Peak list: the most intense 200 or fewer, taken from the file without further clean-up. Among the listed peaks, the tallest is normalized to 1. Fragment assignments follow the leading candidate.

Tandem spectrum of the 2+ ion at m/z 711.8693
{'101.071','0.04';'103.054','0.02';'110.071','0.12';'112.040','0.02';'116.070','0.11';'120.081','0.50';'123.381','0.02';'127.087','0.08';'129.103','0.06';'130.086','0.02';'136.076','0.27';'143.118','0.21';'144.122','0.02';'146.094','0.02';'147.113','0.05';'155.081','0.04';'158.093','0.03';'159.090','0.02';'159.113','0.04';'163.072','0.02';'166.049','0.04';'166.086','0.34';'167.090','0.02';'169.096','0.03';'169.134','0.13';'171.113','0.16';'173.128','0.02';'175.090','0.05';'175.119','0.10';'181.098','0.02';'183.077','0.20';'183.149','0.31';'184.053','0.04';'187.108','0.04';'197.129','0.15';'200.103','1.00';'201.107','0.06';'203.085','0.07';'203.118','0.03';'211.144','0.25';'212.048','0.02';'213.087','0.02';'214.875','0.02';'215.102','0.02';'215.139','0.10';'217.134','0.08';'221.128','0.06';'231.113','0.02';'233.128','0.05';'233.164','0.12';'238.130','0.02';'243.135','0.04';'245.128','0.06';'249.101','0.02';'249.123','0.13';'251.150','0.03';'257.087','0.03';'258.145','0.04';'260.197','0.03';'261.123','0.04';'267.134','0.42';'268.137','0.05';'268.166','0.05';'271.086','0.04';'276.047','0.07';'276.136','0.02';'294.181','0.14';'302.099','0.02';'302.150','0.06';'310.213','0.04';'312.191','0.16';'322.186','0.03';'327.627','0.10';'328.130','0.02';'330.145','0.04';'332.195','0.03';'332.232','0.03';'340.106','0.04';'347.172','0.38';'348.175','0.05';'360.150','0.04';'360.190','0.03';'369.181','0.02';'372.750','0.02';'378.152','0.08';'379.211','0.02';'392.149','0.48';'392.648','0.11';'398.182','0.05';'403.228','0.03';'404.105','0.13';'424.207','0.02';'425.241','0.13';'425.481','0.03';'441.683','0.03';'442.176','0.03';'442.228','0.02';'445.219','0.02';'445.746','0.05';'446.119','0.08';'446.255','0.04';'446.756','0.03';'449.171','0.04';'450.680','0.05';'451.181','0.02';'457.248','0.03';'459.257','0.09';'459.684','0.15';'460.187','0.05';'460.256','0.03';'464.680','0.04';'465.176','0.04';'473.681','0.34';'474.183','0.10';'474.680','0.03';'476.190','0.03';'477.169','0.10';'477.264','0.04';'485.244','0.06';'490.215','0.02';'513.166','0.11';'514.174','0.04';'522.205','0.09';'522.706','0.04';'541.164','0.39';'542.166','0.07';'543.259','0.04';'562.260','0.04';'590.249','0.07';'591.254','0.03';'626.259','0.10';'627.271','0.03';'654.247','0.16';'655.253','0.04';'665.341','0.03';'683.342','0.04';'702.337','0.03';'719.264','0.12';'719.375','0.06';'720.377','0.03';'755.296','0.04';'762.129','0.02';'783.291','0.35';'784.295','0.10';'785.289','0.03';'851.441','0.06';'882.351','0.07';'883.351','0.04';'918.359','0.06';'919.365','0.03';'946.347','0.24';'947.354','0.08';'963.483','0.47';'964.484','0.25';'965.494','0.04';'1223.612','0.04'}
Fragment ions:
immonium Q 101.071
immonium H 110.071
immonium F 120.081
immonium Y 136.076
y1-NH3 158.093
y1 175.119
b2-NH3 183.077
b2 200.103
b2 iso1 201.107
y2 322.186
b3-NH3 330.145
b3 347.172
b3 iso1 348.175
y5++ 360.190
internal PYH 398.182
y5-NH3 702.337
y7 963.483
y7 iso1 964.484
y7 iso2 965.494
Assignment: AQFIPFPYHFR
P(correct): 0.98
Mods: none
Precursor error: -0.3 ppm
Intensity explained: 27%
Bonds covered: 6 of 10
Order not fixed by the main ion series: A1-Q2, P5-F6, P7-H9

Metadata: Digest: trypsin. Mass spectrometer Q Exactive, fragmentation HCD.